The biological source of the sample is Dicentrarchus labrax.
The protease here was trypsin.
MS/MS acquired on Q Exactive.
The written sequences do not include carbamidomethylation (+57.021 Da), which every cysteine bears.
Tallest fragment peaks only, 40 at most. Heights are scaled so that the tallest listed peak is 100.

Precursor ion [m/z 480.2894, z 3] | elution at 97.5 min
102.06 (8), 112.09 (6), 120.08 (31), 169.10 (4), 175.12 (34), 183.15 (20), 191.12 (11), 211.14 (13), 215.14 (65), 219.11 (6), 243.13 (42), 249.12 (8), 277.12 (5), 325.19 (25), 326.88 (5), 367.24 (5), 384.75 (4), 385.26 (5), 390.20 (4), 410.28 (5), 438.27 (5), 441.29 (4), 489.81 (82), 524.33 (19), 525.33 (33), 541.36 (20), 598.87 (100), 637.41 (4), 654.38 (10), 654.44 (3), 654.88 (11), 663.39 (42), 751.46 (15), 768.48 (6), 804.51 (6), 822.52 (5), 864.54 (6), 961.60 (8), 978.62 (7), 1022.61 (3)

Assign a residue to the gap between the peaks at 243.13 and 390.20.
The two peaks differ by 147.07; this matches phenylalanine (F), residue mass 147.07.

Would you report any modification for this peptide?
No.

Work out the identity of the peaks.
175.12 is y1+ | 541.36 is y4+ | 654.44 is y5+ | 768.48 is y6+ | 384.75 is y6++ | 441.29 is y7++ | 978.62 is y8+ | 489.81 is y8++ | 525.33 is y9++ | 598.87 is y10++ | 663.39 is y11++ | 243.13 is b2+ | 390.20 is b3+ | 524.33 is y4-NH3+ | 637.41 is y5-NH3+ | 751.46 is y6-NH3+ | 864.54 is y7-NH3+ | 961.60 is y8-NH3+ | 654.38 is y11-H2O++ | 215.14 is a2+ | 169.10 is internal AP | 183.15 is internal PL-CO | 191.12 is internal FA-CO | 211.14 is internal PL | 219.11 is internal FA | 249.12 is internal EF-CO | 277.12 is internal EF | 325.19 is internal PLN | 367.24 is internal PLR | 438.27 is internal PLNI | 102.06 is imm E | 112.09 is imm R-NH3 | 120.08 is imm F | 654.88 is y11-H2O++ isotope

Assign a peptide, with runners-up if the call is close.
* IEFAPLNIPLRR, probability 99%

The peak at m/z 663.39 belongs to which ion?
m/z 663.39 is identified as y11++, representing the last 11 residues (EFAPLNIPLRR), charge 2+.